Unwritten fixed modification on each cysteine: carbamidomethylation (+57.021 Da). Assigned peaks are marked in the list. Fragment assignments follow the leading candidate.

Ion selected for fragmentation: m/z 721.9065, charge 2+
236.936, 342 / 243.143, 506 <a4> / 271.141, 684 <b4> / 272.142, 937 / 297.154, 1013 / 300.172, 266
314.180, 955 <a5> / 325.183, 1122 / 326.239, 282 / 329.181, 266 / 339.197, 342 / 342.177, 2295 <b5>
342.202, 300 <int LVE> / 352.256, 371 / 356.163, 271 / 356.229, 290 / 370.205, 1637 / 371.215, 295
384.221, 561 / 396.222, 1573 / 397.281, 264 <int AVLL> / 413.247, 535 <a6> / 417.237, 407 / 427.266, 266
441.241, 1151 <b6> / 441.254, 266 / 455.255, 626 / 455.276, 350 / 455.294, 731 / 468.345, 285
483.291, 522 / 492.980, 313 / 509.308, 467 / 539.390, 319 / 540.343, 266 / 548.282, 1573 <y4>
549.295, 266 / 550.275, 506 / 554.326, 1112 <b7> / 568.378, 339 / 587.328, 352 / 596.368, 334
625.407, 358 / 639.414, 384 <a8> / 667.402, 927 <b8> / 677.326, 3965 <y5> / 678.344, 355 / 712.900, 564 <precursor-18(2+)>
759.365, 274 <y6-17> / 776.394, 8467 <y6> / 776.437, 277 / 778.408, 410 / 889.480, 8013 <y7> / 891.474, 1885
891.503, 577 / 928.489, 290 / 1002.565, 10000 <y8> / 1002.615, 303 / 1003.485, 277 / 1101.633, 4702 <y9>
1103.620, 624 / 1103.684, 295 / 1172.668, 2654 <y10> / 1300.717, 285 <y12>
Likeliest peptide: AAGAAVLLVEMLER 0.99
Mods: none | Chemical formula: C63H111N17O19S | Error: +1.5 ppm | Cleavages seen: 8 of 13 | Protein's organism: Homo sapiens | Neutral mass: 1441.798 Da | Residues the ladder does not order: G3-A4, M11-R14

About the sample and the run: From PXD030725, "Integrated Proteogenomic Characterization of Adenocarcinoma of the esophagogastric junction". The specimen is from Homo sapiens. Sample details: material: esophagogastric junction tissue. The digest was prepared with trypsin. Acquired on autoflex.